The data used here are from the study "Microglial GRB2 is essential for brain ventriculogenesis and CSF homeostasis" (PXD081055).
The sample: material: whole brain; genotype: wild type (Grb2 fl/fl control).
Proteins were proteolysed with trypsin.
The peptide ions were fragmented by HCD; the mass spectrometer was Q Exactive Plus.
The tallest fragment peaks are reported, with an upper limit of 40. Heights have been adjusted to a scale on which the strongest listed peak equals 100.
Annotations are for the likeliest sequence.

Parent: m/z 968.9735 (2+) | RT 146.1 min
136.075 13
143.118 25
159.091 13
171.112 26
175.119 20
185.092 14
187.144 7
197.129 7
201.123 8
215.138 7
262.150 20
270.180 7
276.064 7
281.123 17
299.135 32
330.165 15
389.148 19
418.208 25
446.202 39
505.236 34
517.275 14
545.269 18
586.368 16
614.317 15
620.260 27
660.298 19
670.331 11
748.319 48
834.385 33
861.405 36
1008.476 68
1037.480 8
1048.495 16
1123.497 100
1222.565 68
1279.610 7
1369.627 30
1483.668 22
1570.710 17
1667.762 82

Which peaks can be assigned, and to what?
{"y9": 1123.50, "y14": 1667.76, "y10": 1222.57, "y8": 1008.48, "y6": 748.32, "int(PSNF)": 446.20, "y7": 861.41, "y4": 505.24, "y14 2+": 834.39, "int(PSN)": 299.14, "y11": 1369.63, "y5": 620.26, "b2": 171.11, "a2": 143.12, "y12": 1483.67, "y1": 175.12, "y2": 262.15, "int(PSNFVD)": 660.30, "int(PSNFV)": 545.27, "y13": 1570.71, "int(PSN-H2O)": 281.12, "int(PS)": 185.09, "int(VP)": 197.13, "b3": 270.18}

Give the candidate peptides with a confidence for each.
  GLVPSNFVDFIQDNESR (0.99)

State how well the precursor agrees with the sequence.
Theoretical m/z 968.9736; mass error -0.1 ppm.